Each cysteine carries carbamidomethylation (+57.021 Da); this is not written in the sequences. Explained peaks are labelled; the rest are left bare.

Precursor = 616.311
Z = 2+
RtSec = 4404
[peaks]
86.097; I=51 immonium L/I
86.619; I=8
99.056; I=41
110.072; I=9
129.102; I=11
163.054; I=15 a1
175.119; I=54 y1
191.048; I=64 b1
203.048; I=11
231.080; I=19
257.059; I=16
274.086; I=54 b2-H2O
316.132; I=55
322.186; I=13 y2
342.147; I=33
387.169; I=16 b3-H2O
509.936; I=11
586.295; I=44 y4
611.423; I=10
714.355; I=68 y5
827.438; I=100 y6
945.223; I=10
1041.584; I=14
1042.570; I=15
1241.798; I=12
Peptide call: [Carbamyl]-M[Oxidation]TILQTYFR
Assignment confidence: confident, 99%
PTMs: carbamylation on the N-terminus and oxidation on M1 | Elemental formula: C55H86N14O16S | Monoisotopic mass: 1230.6067 Da | Neutral mass: 1230.607 Da | Order not fixed by the main ion series: T2-I3, T6-Y7

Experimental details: The sample was prepared from Homo sapiens. Recorded for this sample: material: lung tissue; clinical group: lung squamous cell carcinoma tumor; method: label-free LC-MS/MS, Q Exactive, basic reversed-phase fractionation; fraction: bRPLC fraction 06. The peptides result from digestion with trypsin. Dissociation method: HCD.